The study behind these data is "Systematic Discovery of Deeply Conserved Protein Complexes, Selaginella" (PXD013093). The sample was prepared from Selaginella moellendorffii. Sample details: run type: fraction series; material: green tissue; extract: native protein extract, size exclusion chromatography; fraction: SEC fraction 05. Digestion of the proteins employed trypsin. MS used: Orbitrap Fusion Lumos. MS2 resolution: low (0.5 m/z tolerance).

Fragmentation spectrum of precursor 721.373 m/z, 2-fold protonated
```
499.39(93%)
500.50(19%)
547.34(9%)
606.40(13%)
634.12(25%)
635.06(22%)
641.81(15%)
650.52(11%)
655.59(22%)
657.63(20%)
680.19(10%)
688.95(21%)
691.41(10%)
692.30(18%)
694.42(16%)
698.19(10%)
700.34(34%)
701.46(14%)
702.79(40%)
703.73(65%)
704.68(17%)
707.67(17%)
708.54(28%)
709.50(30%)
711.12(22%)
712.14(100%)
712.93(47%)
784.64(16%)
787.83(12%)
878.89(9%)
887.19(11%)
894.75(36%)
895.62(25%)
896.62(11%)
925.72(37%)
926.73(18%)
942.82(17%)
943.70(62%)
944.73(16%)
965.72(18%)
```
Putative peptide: ATAAGQSAEGVPIGGR (90%)
Theoretical neutral mass: 1440.7321 Da; Intensity explained: 27%; Observed mass: 1440.731 Da
Explained peaks: 499.39 is y5; 500.50 is b6; 655.59 is y7; 784.64 is y8; 925.72 is y10-NH3 or b11-H2O; 942.82 is y10; 943.70 is b11; 944.73 is b11 M+1